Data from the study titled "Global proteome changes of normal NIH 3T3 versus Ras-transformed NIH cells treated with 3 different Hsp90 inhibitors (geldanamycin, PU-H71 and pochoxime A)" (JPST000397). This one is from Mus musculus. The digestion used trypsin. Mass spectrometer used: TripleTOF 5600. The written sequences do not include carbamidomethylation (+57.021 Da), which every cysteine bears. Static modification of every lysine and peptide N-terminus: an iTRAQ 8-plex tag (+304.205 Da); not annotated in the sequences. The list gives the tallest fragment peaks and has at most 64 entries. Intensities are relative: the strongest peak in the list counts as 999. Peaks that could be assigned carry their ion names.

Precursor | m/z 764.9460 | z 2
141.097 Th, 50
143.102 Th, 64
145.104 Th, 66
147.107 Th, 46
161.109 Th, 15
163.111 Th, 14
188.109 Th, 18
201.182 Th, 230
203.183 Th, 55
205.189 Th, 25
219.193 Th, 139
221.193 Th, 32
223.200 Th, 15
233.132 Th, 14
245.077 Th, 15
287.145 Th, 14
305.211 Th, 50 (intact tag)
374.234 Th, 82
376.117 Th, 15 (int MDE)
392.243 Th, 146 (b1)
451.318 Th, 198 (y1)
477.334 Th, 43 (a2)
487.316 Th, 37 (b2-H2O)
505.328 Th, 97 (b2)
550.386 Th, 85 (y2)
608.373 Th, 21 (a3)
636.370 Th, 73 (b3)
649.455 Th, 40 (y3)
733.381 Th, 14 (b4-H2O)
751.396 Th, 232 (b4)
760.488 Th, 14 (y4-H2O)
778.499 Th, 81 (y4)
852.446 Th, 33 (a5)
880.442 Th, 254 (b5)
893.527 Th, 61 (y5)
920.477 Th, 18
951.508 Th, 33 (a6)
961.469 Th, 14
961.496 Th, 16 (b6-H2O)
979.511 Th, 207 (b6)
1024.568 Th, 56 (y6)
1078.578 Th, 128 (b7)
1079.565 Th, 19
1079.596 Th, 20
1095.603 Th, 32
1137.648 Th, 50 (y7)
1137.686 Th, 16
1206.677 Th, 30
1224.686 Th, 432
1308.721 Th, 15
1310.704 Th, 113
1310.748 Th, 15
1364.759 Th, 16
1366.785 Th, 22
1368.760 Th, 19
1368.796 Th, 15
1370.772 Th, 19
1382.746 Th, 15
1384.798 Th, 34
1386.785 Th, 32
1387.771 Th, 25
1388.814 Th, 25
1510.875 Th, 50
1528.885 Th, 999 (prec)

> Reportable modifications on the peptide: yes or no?
No modification to report.

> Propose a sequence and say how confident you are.
SLMDEVVK (near certain)

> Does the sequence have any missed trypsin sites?
Count: 0.